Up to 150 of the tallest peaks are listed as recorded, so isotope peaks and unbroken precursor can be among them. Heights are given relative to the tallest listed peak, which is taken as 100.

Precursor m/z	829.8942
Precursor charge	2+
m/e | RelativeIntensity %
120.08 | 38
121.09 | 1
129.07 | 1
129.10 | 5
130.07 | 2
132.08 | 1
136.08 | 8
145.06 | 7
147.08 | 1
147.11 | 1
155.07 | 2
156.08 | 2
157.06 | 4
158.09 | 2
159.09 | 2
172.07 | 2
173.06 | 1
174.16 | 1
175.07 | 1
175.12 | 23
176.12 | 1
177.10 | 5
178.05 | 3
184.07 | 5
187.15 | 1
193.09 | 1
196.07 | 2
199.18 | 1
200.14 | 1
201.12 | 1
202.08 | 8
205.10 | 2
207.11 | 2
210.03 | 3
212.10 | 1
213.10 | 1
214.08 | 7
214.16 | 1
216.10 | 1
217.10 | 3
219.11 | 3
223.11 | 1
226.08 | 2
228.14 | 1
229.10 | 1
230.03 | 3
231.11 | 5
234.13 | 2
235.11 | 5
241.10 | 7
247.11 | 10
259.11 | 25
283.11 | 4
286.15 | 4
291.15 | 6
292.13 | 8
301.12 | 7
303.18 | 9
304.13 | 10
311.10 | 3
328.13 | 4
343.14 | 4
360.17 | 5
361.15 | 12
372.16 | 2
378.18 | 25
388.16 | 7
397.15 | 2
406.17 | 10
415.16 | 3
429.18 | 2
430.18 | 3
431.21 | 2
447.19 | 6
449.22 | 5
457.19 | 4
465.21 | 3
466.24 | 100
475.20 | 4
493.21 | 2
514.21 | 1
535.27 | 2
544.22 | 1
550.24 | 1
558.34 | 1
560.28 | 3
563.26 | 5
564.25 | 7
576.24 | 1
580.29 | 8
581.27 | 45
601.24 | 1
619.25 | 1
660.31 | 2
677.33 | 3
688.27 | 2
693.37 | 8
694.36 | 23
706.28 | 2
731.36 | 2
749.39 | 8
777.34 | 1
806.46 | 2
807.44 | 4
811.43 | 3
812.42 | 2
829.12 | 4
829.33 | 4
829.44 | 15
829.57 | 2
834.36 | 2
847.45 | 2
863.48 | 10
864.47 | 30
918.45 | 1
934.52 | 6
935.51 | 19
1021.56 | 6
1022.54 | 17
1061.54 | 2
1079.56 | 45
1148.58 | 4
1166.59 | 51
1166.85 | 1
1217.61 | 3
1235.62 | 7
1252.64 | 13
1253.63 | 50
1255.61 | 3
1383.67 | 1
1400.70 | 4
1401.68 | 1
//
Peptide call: (ac)-NFGLEKTHFHC(cam)AR
Match probability: 0.45
Next best: none
Neutral mass: 1657.774 Da
Ion assignments:
175.12 y1
157.06 b1
304.13 b2
361.15 b3
1253.63 b10
158.09 y1-NH3
343.14 b3-H2O
1235.62 b10-H2O
129.07 a1
120.08 Imm-F
121.09 Imm-F M+1
176.12 y1 M+1

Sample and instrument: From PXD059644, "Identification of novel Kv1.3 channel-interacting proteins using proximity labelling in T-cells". The sample was taken from Homo sapiens. The sample: strain: Jurkat clone E6-1; material: cells; medium: RPMI-1640 with 10% FBS. Cleavage enzyme: trypsin. MS used: Q Exactive. The software merged each recognised isotope cluster into one peak at charge 1.